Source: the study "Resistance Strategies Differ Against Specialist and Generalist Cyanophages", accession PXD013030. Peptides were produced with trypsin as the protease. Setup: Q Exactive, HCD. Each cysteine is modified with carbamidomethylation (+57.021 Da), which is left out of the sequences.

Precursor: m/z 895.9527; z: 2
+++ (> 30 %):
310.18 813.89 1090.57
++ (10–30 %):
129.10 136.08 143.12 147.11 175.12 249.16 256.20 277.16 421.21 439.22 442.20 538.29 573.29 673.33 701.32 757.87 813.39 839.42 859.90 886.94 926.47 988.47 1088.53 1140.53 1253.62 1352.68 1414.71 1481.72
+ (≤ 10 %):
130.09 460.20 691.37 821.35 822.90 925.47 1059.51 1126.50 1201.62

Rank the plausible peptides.
IYATDHPDQVLVEYK [99%]

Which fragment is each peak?
147.11 → y1
310.18 → y2
439.22 → y3
538.29 → y4
1090.57 → y9
757.87 → y13(2+)
839.42 → y14(2+)
277.16 → b2
701.32 → b6
1140.53 → b10
1253.62 → b11
1352.68 → b12
1481.72 → b13
822.90 → b14(2+)
129.10 → y1-18
130.09 → y1-17
421.21 → y3-18
813.89 → b14-18(2+)
249.16 → a2
673.33 → a6
886.94 → precursor-18(2+)
136.08 → imm. Y

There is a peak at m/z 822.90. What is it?
m/z 822.90 is due to b14(2+), that is, the first 14 residues (IYATDHPDQVLVEY), charge 2+.